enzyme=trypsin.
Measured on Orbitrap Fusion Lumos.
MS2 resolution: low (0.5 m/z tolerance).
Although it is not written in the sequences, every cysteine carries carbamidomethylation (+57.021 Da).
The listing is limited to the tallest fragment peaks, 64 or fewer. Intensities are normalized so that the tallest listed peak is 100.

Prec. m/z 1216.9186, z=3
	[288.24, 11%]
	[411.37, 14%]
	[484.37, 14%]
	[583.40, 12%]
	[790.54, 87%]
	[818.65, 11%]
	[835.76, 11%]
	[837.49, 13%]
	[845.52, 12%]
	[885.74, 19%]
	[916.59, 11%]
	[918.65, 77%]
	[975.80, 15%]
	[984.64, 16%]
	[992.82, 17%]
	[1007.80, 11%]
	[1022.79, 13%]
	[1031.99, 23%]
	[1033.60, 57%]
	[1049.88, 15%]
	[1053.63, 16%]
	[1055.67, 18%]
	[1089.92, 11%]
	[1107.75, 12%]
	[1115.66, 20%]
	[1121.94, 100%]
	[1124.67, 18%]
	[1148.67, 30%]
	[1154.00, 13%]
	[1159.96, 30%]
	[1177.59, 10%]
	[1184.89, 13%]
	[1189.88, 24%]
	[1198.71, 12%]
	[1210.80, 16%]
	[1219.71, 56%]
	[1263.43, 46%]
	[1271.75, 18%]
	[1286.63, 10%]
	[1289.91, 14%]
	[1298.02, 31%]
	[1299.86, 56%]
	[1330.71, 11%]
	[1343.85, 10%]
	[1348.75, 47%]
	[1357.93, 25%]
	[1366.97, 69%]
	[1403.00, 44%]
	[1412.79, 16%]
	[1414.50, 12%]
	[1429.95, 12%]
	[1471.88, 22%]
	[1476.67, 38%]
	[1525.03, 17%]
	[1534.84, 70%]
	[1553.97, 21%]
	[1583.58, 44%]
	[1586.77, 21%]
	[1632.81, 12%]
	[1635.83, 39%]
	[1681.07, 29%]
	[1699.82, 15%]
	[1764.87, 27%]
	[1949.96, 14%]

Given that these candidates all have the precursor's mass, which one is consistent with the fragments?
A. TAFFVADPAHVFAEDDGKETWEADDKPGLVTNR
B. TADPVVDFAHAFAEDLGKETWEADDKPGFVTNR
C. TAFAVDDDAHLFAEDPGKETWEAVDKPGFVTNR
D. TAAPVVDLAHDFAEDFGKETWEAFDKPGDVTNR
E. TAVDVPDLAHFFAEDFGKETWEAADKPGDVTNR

Answer: B

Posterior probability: 99%
Peak identities:
- 790.54: y(7)
- 918.65: y(8)
- 1534.84: y(13)
- 1033.60: y(9)
- 1299.86: b(24)-H2O^2+
- 1219.71: y(11)
- 1348.75: y(12)
- 1263.43: y(22)^2+
- 1403.00: y(25)^2+
- 1583.58: y(28)^2+
- 1635.83: y(14)
- 1476.67: y(26)^2+
- 1159.96: y(31)^3+
- 1148.67: y(10)
- 1681.07: b(31)^2+
- 1764.87: y(15)
- 1189.88: y(21)^2+
- 1031.99: y(18)^2+
- 1471.88: b(14)
- 1586.77: b(15)
- 1124.67: b(11)
- 1271.75: b(12)
- 1525.03: y(27)-H2O^2+
- 984.64: y(26)^3+
- 1053.63: b(10)
- 975.80: y(17)^2+
- 1699.82: b(16)
- 484.37: b(5)
- 1949.96: y(17)
- 1289.91: y(23)-H2O^2+
- 583.40: b(6)
- 845.52: b(8)
- 1632.81: y(29)^2+
- 1330.71: y(12)-H2O
- 916.59: b(9)
- 288.24: b(3)
- 1007.80: b(19)^2+
- 818.65: y(14)^2+
- 1089.92: y(19)^2+